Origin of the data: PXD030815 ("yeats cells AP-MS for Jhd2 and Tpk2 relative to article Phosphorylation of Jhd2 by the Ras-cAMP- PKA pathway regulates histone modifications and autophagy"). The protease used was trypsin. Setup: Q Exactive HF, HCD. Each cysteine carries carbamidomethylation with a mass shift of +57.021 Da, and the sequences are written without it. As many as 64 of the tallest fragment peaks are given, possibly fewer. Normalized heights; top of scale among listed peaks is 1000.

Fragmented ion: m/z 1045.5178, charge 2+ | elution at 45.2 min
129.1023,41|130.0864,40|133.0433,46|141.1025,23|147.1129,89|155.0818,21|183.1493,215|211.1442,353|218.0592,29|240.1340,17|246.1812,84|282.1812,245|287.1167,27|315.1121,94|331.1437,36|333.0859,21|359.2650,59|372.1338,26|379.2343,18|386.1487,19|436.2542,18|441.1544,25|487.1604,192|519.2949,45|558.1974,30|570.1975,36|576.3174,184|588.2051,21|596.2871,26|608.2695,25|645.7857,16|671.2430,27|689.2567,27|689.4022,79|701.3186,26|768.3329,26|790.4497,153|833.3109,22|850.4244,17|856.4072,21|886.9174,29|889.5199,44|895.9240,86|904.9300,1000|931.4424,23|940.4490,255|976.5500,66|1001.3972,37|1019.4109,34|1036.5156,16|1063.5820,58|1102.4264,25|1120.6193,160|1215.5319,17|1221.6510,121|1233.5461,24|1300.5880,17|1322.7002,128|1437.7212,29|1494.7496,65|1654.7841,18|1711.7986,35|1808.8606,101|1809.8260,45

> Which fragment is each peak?
| m/z | ion |
|---|---|
| 147.1129 | y1+ +K |
| 246.1812 | y2+ +V |
| 359.2650 | y3+ +L |
| 519.2949 | y4+ +C |
| 576.3174 | y5+ +G |
| 689.4022 | y6+ +L |
| 790.4497 | y7+ +T |
| 889.5199 | y8+ +V |
| 976.5500 | y9+ +S |
| 1063.5820 | y10+ +S |
| 1221.6510 | y12+ +TG |
| 1322.7002 | y13+ +T |
| 1437.7212 | y14+ +D |
| 1494.7496 | y15+ +G |
| 1654.7841 | y16+ +C |
| 1711.7986 | y17+ +G |
| 856.4072 | y17++ |
| 1808.8606 | y18+ +P |
| 904.9300 | y18++ |
| 940.4490 | y19++ +A |
| 211.1442 | b2+ +PL |
| 282.1812 | b3+ +A |
| 379.2343 | b4+ +P |
| 436.2542 | b5+ +G |
| 596.2871 | b6+ +C |
| 768.3329 | b8+ +GD |
| 1300.5880 | b14+ |
| 129.1023 | y1-H2O+ |
| 130.0864 | y1-NH3+ |
| 895.9240 | y18-H2O++ |
| 931.4424 | y19-H2O++ |
| 183.1493 | a2+ |
| 1036.5156 | precursor-H2O++ |
| 155.0818 | int PG |
| 218.0592 | int GC |
| 315.1121 | int PGC |
| 331.1437 | int LGC |
| 333.0859 | int CGD |
| 372.1338 | int PGCG |
| 386.1487 | int APGC |
| 487.1604 | int PGCGD |
| 588.2051 | int PGCGDT |
| 133.0433 | imm. C(cam) |

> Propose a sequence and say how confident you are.
  PLAPGCGDTTGSSVTLGCLVK (prob. 0.99)

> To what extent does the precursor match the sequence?
The m/z should be 1045.5165 in theory, so the error is +1.3 ppm.

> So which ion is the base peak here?
The peak at m/z 904.9300 is y18++: the last 18 residues (PGCGDTTGSSVTLGCLVK), charge 2+.

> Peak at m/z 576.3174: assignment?
Ion: y5+. m/z: 576.3174. Corresponds to the last 5 residues (GCLVK), charge 1+.

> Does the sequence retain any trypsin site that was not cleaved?
No, none.